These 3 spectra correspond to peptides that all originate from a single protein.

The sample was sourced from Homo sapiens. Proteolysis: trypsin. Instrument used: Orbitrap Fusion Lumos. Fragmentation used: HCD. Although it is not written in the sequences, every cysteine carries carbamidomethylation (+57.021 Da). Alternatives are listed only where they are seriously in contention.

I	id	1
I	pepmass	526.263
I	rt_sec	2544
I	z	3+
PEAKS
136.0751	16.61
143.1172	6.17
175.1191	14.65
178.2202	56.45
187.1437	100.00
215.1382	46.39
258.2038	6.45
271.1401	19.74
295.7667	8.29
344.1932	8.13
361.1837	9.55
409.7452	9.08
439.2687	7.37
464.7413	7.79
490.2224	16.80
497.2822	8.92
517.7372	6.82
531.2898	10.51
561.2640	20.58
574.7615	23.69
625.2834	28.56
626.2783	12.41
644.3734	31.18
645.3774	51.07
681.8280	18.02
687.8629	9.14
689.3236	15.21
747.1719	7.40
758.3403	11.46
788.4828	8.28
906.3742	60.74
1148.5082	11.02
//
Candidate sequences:
1) TLITK[+114.0429]GCQAEADR: confident, 99%
Annotation: 187.1437 -> a2 | 906.3742 -> y8 | 215.1382 -> b2 | 625.2834 -> y10++ | 574.7615 -> y9++ | 561.2640 -> y5 | 681.8280 -> y11++ | 490.2224 -> y4 | 689.3236 -> y6 | 175.1191 -> y1 | 1148.5082 -> y9 | 361.1837 -> y3 | 344.1932 -> internal-TK[+114.0429]

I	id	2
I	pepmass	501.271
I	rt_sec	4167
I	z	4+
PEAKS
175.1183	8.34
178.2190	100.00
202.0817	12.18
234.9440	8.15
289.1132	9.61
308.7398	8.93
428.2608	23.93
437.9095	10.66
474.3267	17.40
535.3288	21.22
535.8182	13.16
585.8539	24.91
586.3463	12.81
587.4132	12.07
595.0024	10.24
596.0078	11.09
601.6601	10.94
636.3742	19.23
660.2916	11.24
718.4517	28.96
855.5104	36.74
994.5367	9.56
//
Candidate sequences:
1) SGGSK[+114.0429]EATTTLHMLTLLK: confident, 99%
Annotation: 855.5104 -> y7 | 718.4517 -> y6 | 585.8539 -> y10++ | 428.2608 -> y7++ | 535.3288 -> y9++ | 636.3742 -> y11++ | 474.3267 -> y4 | 202.0817 -> b3 | 587.4132 -> y5 | 660.2916 -> b6 | 289.1132 -> b4

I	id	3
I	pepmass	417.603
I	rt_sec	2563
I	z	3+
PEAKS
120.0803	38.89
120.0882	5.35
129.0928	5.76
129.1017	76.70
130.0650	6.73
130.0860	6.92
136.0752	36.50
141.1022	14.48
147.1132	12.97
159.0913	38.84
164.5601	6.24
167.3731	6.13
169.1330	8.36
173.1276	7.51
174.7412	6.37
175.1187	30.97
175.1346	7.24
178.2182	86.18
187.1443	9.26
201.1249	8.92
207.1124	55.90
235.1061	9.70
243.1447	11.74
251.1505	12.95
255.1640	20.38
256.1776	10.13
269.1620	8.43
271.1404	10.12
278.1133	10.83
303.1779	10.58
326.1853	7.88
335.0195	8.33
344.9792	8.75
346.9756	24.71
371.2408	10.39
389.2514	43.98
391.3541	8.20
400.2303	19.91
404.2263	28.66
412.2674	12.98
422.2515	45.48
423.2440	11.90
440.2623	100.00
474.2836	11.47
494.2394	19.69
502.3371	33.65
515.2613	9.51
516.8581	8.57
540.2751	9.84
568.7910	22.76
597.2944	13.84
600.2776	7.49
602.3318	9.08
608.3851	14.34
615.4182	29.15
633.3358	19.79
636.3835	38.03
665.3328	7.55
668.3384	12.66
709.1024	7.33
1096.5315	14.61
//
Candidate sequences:
1) RVPSPVLIK[+114.0429]K: confident, 99%
Annotation: 440.2623 -> b4 | 129.1017 -> y1-H2O | 422.2515 -> b4-H2O | 389.2514 -> y2 | 120.0803 -> b2-NH3++ | 636.3835 -> b6 | 502.3371 -> y3 | 615.4182 -> y4 | 608.3851 -> a6 | 412.2674 -> a4 | 147.1132 -> y1 | 371.2408 -> y2-H2O | 256.1776 -> b2 | 269.1620 -> b5++ | 130.0860 -> y1-NH3

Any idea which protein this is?
RRP12-like protein (RRP12, Q5JTH9).

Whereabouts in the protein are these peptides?
RVPSPVLIKK (177-186), SGGSKEATTTLHMLTLLK (295-312), TLITKGCQAEADR (667-679).

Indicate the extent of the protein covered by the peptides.
41/1297 residues (3%).